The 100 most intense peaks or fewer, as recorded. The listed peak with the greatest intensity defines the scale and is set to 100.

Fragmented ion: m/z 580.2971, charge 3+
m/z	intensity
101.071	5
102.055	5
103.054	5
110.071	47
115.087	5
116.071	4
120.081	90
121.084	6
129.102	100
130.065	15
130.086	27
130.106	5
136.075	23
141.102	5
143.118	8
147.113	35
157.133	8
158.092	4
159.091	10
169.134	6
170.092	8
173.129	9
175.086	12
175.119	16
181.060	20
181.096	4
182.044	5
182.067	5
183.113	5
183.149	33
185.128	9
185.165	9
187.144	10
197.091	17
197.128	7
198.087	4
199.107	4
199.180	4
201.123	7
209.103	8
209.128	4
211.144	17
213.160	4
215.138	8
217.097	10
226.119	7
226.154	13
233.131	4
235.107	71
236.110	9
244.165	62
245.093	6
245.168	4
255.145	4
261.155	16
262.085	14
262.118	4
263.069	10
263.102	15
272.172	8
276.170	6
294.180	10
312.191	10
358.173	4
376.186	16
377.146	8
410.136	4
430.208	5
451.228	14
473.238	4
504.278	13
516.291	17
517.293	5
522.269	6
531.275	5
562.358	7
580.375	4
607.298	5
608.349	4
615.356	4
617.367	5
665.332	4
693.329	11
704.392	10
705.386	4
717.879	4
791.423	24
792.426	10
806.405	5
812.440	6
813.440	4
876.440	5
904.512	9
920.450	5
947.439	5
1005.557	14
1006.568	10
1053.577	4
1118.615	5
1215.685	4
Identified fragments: 147.11 (y1 +K), 261.16 (y3 +GG), 376.19 (y4 +D), 504.28 (y5 +K), 617.37 (y6 +L), 704.39 (y7 +S), 791.42 (y8 +S), 904.51 (y9 +I), 1005.56 (y10 +T), 1215.69 (y12 +PL), 608.35 (y12++), 263.10 (b2 +DF), 377.15 (b3 +N), 129.10 (y1-H2O), 130.09 (y1-NH3), 358.17 (y4-H2O), 245.09 (b2-H2O), 235.11 (a2), 294.18 (internal-PLT-H2O), 312.19 (internal-PLT), 120.08 (imm F), 121.08 (imm F isotope), 130.11 (y1-H2O isotope), 236.11 (a2 isotope), 792.43 (y8 isotope), 1006.57 (y10 isotope)
Peptide: DFNM[+15.9949]PLTISSLKDGGK
ID confidence: 99%
Calculated mass: 1737.8607 Da | Precursor error: +5.0 ppm | Cleavages seen: 12 of 15 | Protein match: PDZ and LIM domain protein 5 (PDLIM5, Q96HC4) | Organism: Homo sapiens | Precursor neutral mass: 1737.869 Da | Residues whose order the peaks leave open: D1-F2, P5-L6

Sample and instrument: Taxonomy: Homo sapiens. Conditions of this sample: strain: HUVEC (primary human umbilical vein endothelial cells); material: endothelial cells; treatment: interleukin 1-beta; extract: cytoplasmic fraction; method: Q Exactive, data-dependent acquisition, label-free. Digested with trypsin. Peptide fragmentation: HCD.